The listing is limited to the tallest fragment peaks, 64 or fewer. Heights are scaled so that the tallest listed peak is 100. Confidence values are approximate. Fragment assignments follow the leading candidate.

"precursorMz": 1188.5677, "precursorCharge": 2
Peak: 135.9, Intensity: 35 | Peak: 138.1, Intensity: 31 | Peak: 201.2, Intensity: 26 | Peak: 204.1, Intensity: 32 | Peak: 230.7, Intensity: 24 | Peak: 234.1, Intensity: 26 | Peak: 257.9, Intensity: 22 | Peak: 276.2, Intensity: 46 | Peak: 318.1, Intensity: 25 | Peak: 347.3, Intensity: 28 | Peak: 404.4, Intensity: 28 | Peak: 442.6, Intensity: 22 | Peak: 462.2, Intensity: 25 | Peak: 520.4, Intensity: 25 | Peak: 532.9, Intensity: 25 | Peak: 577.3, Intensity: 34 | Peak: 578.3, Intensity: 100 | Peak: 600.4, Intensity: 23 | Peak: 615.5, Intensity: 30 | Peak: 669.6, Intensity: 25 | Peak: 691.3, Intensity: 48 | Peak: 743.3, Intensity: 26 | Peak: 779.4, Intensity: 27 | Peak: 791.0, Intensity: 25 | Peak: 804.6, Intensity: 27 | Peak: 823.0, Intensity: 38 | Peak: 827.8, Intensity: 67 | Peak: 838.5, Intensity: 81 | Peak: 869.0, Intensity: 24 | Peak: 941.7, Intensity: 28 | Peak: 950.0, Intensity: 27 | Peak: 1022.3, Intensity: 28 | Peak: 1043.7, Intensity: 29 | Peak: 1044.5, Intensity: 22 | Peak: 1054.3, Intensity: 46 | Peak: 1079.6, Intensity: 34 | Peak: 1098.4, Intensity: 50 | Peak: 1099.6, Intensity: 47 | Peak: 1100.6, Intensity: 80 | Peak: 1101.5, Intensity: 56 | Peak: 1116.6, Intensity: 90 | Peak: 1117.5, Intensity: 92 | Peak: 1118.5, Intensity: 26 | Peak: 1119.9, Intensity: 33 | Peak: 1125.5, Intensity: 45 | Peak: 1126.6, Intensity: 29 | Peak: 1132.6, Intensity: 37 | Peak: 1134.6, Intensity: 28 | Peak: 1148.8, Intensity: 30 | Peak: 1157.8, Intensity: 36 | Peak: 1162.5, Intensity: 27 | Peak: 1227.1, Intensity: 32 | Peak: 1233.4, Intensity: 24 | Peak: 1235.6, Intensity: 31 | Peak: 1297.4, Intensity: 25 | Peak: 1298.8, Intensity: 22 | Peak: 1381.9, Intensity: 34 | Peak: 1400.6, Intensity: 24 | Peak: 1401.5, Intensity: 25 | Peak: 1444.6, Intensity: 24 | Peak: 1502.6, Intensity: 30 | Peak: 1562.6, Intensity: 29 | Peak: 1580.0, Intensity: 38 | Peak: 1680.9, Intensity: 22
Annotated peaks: y2+ +SK at 234.1, y3+ +L at 347.3, y4+ +G at 404.4, y6+ +SS at 578.3, y7+ +I at 691.3, y8+ +F at 838.5, y10+ +LQ at 1079.6, y13+ +MAM[Dioxidation] at 1444.6, b3+ +VAM[Oxidation] at 318.1, b8+ at 804.6, b11+ +QMA at 1134.6, b12+ +M[Dioxidation] at 1297.4
Best match: VAM[Oxidation]QDATAQMAM[Dioxidation]LQFISSGLSK - fair; alternatively VAM[Oxidation]QDATAQM[Dioxidation]AMLQFISSGLSK - speculative
Species: Homo sapiens

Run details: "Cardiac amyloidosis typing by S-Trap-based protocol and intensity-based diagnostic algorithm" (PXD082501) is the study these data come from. Material from Homo sapiens was analysed. Recorded for this sample: material: endomyocardial biopsy, amyloid-rich microdissected area; clinical group: cardiac amyloidosis; extract: S-Trap tryptic digest. Enzyme used for proteolysis: trypsin. The spectra come from Orbitrap Fusion, and fragmentation was by HCD. Fragment tolerance: 0.5 m/z.